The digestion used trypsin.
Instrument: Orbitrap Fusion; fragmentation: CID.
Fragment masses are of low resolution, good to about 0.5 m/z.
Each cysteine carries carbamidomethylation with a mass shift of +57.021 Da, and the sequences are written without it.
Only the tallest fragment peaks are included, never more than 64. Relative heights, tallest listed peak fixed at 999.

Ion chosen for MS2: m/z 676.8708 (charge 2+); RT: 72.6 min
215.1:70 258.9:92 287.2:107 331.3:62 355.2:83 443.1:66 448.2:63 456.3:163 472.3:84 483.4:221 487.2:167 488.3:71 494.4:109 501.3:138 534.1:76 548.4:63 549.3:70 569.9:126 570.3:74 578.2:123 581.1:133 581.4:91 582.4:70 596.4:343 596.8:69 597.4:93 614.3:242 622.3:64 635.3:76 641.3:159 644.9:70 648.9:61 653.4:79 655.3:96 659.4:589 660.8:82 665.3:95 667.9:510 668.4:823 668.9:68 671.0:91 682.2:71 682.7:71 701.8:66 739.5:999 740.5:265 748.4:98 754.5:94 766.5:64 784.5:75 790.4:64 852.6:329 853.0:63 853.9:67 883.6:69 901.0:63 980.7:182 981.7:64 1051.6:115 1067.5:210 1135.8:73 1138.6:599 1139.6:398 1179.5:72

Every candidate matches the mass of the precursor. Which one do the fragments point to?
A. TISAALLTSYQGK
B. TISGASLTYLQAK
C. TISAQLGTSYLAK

C, peptide TISAQLGTSYLAK.

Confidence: 99%
Ion assignments: {"331.3": "y3", "494.4": "y4", "581.4": "y5", "739.5": "y7", "852.6": "y8", "980.7": "y9", "1051.6": "y10", "1138.6": "y11", "569.9": "y11²⁺", "215.1": "b2", "501.3": "b5", "614.3": "b6", "665.3": "y6-NH3", "355.2": "b4-H2O", "483.4": "b5-H2O", "596.4": "b6-H2O", "653.4": "b7-H2O", "754.5": "b8-H2O", "667.9": "precursor-H2O²⁺", "740.5": "y7 iso1", "981.7": "y9 iso1", "1139.6": "y11 iso1"}